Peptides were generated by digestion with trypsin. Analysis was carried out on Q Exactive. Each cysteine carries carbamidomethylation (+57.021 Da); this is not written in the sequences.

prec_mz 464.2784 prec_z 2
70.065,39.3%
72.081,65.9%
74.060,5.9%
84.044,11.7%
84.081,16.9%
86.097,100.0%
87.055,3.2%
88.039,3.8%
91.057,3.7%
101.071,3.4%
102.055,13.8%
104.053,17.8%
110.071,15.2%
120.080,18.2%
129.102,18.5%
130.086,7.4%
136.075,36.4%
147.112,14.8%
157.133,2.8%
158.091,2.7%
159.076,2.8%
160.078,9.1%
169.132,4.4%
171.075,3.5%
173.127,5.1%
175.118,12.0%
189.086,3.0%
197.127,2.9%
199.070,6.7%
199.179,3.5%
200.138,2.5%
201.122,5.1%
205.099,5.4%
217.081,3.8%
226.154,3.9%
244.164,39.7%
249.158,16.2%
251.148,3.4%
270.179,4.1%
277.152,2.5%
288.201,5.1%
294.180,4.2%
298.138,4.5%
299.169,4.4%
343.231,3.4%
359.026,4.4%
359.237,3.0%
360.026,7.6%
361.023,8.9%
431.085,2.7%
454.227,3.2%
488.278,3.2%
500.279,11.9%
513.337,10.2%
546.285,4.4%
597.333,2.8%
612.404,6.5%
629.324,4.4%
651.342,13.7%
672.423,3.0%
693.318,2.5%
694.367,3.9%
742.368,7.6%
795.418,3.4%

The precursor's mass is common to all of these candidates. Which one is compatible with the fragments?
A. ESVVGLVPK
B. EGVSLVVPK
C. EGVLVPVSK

The answer is A. Looking at matched b and y ions, we get 6 for A, 3 for B and 1 for C.

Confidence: 0.99
Assigned peaks: Imm-P 70.07 | Imm-V 72.08 | Imm-E-H2O 84.04 | Imm-K-NH3 84.08 | Imm-L/I 86.10 | a1 102.06 | y1-H2O 129.10 | y1-NH3 130.09 | y1 147.11 | internal-VP-CO 169.13 | a2 189.09 | internal-VP 197.13 | b2-H2O 199.07 | b2 217.08 | y2-H2O 226.15 | y2 244.16 | internal-VGL 270.18 | b3-H2O 298.14 | y3 343.23 | b5-H2O 454.23 | y5 513.34 | y6 612.40